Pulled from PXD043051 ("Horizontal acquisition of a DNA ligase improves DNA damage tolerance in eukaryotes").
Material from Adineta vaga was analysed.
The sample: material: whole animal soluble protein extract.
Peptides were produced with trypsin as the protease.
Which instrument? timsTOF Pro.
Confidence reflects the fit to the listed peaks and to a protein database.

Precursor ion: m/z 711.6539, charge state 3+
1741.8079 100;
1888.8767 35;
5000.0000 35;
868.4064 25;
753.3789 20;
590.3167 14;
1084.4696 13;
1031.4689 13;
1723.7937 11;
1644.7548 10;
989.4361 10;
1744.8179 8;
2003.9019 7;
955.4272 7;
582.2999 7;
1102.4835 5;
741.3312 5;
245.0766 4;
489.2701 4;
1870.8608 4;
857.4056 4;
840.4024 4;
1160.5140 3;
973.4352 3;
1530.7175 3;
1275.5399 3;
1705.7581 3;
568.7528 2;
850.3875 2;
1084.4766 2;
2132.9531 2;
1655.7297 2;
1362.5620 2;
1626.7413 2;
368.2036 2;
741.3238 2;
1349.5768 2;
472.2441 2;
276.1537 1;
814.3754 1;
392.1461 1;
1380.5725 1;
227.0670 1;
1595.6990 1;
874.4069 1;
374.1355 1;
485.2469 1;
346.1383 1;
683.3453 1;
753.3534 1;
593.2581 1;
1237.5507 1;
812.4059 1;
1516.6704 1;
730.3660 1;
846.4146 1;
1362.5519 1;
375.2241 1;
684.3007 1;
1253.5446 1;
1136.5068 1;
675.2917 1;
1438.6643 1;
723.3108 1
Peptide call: EDFPNRVDEYDYSNLEK
Assignment confidence: almost certain, 99%
Modified residues: none | Elemental formula: C93H133N23O35 | Theoretical neutral mass: 2131.9334 Da | Explained intensity: 75% | Backbone bonds with an ion: 12 of 16 | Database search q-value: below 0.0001 | From protein: Succinate dehydrogenase [ubiquinone] flavoprotein subunit, mitochondrial (XAT740_LOCUS10150, A0A814CG33) | Order not shown by the fragments: R6-V7, S13-L15, E16-K17
Interpreted peaks: b2-H2O (227.0670); b2 (245.0766); y2 (276.1537); PNR internal (368.2036); b3-H2O (374.1355); b3 (392.1461); NRVD internal (485.2469); PNRVD internal (582.2999); y5 (590.3167); b6-H2O (741.3312); y6 (753.3789); b7-H2O (840.4024); y7 (868.4064); b8-H2O (955.4272); b8 (973.4352); y8 (1031.4689); b9-H2O (1084.4696); b9 (1102.4835); y9 (1160.5140); y10 (1275.5399); b11-H2O (1362.5620); b11 (1380.5725); y12 (1530.7175); y13-H2O (1626.7413); y13 (1644.7548); y14-H2O (1723.7937); y14 (1741.8079); y15-H2O (1870.8608); y15 (1888.8767); y16 (2003.9019); precursor (2132.9531)